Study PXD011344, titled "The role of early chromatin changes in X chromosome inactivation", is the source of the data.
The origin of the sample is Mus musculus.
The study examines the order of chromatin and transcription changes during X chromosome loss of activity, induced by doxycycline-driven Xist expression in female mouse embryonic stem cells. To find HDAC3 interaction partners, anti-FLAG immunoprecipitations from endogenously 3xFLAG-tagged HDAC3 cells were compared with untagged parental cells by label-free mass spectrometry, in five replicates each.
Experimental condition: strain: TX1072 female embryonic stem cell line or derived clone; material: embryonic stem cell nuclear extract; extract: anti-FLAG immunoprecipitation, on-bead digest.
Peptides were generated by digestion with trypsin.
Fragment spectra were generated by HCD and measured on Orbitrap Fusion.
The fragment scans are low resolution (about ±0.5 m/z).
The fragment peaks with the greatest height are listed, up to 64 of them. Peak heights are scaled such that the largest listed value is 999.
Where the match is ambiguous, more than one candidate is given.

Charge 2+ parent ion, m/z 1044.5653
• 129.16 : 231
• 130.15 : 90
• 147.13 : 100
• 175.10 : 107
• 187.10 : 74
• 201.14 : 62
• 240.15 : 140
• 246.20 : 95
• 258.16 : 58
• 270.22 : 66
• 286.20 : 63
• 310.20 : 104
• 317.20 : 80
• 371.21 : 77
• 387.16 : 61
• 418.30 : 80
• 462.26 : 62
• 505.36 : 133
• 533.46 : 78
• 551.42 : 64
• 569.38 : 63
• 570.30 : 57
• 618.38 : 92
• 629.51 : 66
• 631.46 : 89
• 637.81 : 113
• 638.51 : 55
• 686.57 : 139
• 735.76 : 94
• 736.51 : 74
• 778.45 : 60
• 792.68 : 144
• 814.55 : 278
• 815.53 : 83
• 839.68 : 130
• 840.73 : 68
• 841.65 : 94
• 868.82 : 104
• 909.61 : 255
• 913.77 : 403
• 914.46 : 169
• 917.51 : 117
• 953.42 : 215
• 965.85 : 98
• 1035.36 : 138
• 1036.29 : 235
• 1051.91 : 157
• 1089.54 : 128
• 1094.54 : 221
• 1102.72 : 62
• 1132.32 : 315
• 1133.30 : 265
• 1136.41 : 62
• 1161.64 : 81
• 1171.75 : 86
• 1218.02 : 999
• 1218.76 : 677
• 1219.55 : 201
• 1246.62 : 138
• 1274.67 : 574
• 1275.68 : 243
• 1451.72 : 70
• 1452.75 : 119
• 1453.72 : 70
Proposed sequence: NFGAQNREPFIPVLSTAVK (confident)
Monoisotopic mass: 2087.1164 Da; Share of listed intensity explained: 33%; Backbone bonds with an ion: 10 of 18; Observed mass: 2087.116 Da; Residues whose order the peaks leave open: N1-E8, P9-F10
Annotated peaks: 1274.67 [b11] | 814.55 [y8] | 909.61 [y9-H2O] | 1275.68 [b11 isotope] | 129.16 [y1-H2O] | 792.68 [b14²⁺] | 686.57 [b12²⁺] | 1035.36 [parent-H2O²⁺] | 1246.62 [a11] | 505.36 [y5] | 1452.75 [b13-H2O] | 917.51 [b8] | 147.13 [y1] | 246.20 [y2] | 618.38 [y6] | 1171.75 [y11] | 815.53 [y8 isotope] | 1161.64 [b10] | 317.20 [y3] | 418.30 [y4]